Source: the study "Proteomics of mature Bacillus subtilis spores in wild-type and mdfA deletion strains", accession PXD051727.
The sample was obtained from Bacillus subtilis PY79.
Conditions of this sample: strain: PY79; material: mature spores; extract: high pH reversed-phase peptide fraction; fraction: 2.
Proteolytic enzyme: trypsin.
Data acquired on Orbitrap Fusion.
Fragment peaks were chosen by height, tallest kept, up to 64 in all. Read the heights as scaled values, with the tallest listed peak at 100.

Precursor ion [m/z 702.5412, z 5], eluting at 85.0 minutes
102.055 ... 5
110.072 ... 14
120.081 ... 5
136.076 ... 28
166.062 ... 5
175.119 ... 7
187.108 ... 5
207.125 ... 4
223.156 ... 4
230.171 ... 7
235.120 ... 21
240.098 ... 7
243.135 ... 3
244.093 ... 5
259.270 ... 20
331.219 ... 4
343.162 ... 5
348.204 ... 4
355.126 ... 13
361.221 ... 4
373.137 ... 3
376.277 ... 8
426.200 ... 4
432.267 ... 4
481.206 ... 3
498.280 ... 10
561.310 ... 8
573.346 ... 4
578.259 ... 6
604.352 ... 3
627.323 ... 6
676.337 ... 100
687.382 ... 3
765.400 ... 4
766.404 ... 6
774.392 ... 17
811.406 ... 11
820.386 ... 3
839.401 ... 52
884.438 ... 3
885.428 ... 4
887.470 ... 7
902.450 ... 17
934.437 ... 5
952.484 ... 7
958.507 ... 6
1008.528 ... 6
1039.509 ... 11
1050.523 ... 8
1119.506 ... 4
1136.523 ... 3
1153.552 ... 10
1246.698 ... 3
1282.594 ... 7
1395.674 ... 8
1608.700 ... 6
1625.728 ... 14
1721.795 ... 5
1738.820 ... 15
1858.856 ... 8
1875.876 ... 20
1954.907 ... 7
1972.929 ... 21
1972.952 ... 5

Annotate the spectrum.
175.119,y1+ +R
361.221,y3+ +SV
498.280,y4+ +H
627.323,y5+ +E
774.392,y6+ +F
902.450,y7+ +Q
1039.509,y8+ +H
1153.552,y9+ +N
1282.594,y10+ +E
1395.674,y11+ +I
1625.728,y13+ +DD
1738.820,y14+ +I
1875.876,y15+ +H
1972.929,y16+ +P
331.219,b1+ +(tmt)-T
432.267,b2+ +T
561.310,b3+ +E
676.337,b4+ +D
839.401,b5+ +Y
952.484,b6+ +I
884.438,y7-H2O+
885.428,y7-NH3+
1136.523,y9-NH3+
1608.700,y13-NH3+
1721.795,y14-NH3+
1858.856,y15-NH3+
1954.907,y16-H2O+
811.406,a5+
187.108,int. SV
207.125,int. PH-CO
235.120,int. PH
243.135,int. IE
244.093,int. QD
343.162,int. QDV
348.204,int. LPH
355.126,int. EQD-H2O
373.137,int. EQD
481.206,int. HIDD
578.259,int. PHIDD
102.055,immonium E
110.072,immonium H
120.081,immonium F
136.076,immonium Y
230.171,whole tag

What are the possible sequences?
(tmt)-TTEDYIEQDVLPHIDDIENHQFEHSVR
Posterior probability: 99%
Other possibilities: none in contention